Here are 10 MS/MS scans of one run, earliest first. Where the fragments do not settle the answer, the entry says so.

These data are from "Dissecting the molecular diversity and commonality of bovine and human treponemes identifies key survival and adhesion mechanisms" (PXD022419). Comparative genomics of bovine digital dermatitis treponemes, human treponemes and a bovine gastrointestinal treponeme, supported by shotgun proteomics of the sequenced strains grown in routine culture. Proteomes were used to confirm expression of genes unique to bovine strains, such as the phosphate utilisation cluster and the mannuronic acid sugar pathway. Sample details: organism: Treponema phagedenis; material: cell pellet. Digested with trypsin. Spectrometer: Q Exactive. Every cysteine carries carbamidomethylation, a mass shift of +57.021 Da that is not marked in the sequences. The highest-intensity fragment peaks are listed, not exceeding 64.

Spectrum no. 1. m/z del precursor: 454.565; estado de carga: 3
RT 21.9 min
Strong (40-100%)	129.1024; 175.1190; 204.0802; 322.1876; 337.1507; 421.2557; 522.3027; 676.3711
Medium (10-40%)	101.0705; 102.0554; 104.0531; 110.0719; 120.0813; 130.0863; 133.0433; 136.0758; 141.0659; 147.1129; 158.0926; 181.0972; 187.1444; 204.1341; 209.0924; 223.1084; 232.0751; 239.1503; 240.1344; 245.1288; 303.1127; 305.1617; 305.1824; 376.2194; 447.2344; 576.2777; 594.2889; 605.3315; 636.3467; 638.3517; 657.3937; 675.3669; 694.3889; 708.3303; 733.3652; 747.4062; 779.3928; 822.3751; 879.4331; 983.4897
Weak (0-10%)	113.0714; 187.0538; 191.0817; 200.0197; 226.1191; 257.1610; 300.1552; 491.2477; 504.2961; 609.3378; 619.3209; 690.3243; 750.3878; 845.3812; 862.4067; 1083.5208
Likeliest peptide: EPQKENNTVFR
How sure: high
Modified residues: none
Calculated mass: 1360.6735 Da
Cleavages seen: 7 of 10
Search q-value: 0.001
Peak identities:
  101.0705 imm(Q)
  102.0554 a1
  120.0813 imm(F)
  158.0926 y1-NH3
  175.1190 y1
  209.0924 b2-H2O
  226.1191 internal PQ
  257.1610 internal QK
  305.1617 y2-NH3
  322.1876 y2
  337.1507 b3-H2O
  421.2557 y3
  504.2961 y4-H2O
  522.3027 y4
  594.2889 b10++
  619.3209 y5-NH3
  636.3467 y5
  708.3303 b6-H2O
  733.3652 y6-NH3
  750.3878 y6
  822.3751 b7-H2O
  862.4067 y7-NH3
  879.4331 y7
Probable co-eluting peptide: CAALDATGK, charge 2, m/z 453.72; its peaks: y1 147.1129, y2 204.1341, b2 232.0751, b3 303.1127, y3 305.1824, y4 376.2194, y5 491.2477, y7 675.3669

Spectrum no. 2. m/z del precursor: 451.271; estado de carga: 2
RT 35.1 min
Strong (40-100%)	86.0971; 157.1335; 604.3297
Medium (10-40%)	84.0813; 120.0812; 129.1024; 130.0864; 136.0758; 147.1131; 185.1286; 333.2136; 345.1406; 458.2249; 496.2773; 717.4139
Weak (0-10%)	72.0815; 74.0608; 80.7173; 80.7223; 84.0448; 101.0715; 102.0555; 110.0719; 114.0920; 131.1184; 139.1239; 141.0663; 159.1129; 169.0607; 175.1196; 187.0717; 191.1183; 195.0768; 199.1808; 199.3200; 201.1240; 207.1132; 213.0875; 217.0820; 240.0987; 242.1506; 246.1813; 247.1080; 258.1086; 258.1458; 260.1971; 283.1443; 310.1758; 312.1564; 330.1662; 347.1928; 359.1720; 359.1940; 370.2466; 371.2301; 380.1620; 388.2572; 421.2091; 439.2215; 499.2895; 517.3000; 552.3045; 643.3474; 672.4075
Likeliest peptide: ALISEQIK
How sure: high
Modified residues: none
Calculated mass: 900.5280 Da
Cleavages seen: 6 of 7
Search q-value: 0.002
Peak identities:
  84.0448 imm(E-H2O)
  84.0813 imm(K-NH3)
  86.0971 imm(L/I)
  101.0715 imm(Q)
  102.0555 imm(E)
  129.1024 y1-H2O
  130.0864 y1-NH3
  147.1131 y1
  157.1335 a2
  185.1286 b2
  201.1240 internal IS
  217.0820 internal SE
  240.0987 internal EQ-H2O
  242.1506 internal QI
  258.1086 internal EQ
  260.1971 y2
  312.1564 internal ISE-H2O
  330.1662 internal ISE
  345.1406 internal SEQ
  370.2466 y3-H2O
  371.2301 y3-NH3
  388.2572 y3
  458.2249 internal ISEQ
  496.2773 b5-H2O
  499.2895 y4-H2O
  517.3000 y4
  604.3297 y5
  717.4139 y6

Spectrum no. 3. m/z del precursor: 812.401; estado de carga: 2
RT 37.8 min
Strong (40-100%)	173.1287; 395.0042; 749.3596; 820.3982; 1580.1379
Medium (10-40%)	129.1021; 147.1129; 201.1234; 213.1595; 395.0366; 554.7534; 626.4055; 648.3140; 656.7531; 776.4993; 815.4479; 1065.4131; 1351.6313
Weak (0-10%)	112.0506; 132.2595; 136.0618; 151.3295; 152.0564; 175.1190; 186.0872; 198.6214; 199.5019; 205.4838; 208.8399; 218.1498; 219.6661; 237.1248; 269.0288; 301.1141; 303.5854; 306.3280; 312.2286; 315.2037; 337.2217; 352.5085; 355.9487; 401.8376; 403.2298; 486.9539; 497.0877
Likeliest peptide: unidentified

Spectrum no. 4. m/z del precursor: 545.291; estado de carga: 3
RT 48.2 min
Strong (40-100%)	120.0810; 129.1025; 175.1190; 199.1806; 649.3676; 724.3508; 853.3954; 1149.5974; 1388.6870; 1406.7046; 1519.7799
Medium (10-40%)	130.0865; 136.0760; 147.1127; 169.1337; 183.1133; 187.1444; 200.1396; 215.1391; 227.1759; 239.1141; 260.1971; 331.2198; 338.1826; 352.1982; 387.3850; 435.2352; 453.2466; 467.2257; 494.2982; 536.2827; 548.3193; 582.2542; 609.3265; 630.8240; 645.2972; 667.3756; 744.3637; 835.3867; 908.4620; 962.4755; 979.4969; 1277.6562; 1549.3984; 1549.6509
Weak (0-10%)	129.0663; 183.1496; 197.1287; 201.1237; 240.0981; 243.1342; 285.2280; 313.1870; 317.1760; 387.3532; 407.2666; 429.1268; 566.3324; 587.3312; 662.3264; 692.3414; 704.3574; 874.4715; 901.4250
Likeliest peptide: unassigned
Some peaks fit a peptide that may have been co-isolated: LTHTITIEDDSFIK, charge 3, m/z 544.96; its peaks: y1 147.1127, b2 215.1391, y2 260.1971, b3 352.1982, y3 407.2666, b4 453.2466, y4 494.2982, b5 566.3324, y5 609.3265, b6 667.3756, y6 724.3508, y7 853.3954

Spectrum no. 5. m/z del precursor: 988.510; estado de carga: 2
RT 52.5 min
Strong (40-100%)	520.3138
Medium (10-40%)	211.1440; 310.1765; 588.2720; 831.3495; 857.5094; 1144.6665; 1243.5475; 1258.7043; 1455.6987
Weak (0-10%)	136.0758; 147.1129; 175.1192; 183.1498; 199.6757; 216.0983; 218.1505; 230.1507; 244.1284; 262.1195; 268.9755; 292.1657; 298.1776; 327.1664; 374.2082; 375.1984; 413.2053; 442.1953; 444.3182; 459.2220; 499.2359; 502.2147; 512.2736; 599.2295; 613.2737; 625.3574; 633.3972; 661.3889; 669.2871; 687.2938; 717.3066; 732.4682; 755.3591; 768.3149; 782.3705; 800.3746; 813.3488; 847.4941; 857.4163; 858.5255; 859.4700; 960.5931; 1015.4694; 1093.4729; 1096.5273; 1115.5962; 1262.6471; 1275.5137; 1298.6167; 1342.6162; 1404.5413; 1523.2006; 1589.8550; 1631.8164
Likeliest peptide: unknown
Some peaks fit a peptide that may have been co-isolated: NTKDEENPSLDVIPLYK, charge 2, m/z 988.01; its peaks: y1 147.1129, b2 216.0983, y2 310.1765, b4 459.2220, y4 520.3138, y5 633.3972, b6 717.3066, y6 732.4682, b7 831.3495, y7 847.4941, y10 1144.6665, b11 1243.5475, y11 1258.7043, b12 1342.6162, b13 1455.6987, y14 1631.8164

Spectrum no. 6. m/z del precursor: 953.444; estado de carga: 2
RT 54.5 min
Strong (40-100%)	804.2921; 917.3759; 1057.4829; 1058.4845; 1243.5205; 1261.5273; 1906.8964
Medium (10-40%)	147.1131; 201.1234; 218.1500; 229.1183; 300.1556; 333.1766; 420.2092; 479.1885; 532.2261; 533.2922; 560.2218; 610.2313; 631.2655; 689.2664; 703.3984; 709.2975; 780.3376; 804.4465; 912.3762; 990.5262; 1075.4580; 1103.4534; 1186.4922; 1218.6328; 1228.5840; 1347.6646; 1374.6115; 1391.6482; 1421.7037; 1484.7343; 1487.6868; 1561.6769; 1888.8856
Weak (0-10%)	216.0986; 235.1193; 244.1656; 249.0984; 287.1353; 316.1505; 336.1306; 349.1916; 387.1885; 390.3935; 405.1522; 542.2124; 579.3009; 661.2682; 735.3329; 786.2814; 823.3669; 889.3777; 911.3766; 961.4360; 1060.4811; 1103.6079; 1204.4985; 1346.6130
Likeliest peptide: not identified
Some peaks fit a peptide that may have been co-isolated: DIASQYGIPHEDMVAMK, charge 2, m/z 952.95; its peaks: y1 147.1131, b2 229.1183, b3 300.1556, y3 349.1916, b4 387.1885, y5 579.3009, b7 735.3329, y7 823.3669, y9 1057.4829

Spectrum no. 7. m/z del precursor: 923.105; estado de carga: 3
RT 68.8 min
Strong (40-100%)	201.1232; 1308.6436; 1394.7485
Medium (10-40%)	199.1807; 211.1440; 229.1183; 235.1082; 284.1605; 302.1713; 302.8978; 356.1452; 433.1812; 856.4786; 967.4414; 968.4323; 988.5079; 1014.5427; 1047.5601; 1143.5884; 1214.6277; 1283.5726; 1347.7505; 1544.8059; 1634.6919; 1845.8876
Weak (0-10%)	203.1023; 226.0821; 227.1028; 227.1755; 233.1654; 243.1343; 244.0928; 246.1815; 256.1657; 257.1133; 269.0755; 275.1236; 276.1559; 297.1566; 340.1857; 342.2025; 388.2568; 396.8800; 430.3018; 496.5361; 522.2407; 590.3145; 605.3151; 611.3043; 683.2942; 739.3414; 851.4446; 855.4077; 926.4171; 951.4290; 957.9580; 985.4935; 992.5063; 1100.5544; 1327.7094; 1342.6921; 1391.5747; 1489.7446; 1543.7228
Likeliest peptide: unknown

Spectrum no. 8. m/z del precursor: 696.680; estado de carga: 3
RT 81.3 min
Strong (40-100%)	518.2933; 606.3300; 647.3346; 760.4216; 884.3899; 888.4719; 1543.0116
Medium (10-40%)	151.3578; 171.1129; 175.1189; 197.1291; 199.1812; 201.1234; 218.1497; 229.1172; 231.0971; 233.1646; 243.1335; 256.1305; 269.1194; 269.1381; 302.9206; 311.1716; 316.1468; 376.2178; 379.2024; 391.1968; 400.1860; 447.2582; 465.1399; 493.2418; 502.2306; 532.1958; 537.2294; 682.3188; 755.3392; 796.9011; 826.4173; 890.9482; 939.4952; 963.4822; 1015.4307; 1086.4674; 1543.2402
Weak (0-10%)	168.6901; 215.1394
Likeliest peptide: none found

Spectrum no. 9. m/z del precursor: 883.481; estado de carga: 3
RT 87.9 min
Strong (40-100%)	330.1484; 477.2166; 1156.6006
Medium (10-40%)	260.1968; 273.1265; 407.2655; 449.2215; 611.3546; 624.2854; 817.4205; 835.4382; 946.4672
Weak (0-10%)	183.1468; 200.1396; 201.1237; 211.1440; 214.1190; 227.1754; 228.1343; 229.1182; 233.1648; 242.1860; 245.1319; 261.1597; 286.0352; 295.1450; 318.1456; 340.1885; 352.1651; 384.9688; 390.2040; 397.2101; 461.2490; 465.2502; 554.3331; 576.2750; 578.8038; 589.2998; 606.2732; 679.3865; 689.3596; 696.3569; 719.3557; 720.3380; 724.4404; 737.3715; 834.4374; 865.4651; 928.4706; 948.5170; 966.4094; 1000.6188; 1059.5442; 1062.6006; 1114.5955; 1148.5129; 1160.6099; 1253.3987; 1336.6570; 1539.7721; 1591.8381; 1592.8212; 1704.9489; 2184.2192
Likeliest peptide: unidentified
Some peaks fit a peptide that may have been co-isolated: LFEAQMMDLSVNIPLEGALDAGWK, charge 3, m/z 883.44; its peaks: b2 261.1597, b3 390.2040, y4 461.2490, y5 576.2750, b5 589.2998, y6 689.3596, b6 720.3380, y8 817.4205, y9 946.4672, b8 966.4094, y10 1059.5442, y11 1156.6006

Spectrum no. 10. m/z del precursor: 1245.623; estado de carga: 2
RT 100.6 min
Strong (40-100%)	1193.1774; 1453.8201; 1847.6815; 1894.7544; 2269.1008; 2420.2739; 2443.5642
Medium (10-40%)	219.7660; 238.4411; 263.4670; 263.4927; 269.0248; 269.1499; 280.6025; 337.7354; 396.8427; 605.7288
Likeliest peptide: not identified